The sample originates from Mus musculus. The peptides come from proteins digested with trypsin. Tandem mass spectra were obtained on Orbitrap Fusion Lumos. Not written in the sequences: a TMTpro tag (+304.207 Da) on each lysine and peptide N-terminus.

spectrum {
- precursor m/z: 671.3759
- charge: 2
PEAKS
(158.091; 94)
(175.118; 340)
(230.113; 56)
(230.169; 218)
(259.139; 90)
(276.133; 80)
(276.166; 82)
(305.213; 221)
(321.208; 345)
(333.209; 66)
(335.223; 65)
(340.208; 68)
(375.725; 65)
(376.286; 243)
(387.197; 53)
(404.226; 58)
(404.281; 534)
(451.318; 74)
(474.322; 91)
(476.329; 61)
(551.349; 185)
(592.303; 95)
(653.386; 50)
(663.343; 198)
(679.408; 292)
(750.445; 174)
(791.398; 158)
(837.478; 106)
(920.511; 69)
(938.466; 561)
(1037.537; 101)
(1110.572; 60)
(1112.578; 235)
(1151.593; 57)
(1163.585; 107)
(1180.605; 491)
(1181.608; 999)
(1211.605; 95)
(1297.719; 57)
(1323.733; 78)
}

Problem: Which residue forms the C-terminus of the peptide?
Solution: R, that is, arginine.

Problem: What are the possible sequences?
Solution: VFQASTQTR (0.99)

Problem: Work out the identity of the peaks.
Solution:
  158.091 y1-NH3
  175.118 y1
  230.113 TQ internal
  259.139 y2-NH3
  276.133 FQ internal
  276.166 y2
  305.213 intact tag
  376.286 a1
  387.197 y3-NH3
  404.226 y3
  404.281 b1
  551.349 b2
  592.303 y5
  663.343 y6
  679.408 b3
  750.445 b4
  791.398 y7
  837.478 b5
  920.511 b6-H2O
  938.466 y8

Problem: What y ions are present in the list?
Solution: y1, y2, y3, y5, y6, y7 and y8.

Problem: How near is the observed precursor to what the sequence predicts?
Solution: m/z calculated: 671.3759. Resulting error: 0.0 ppm.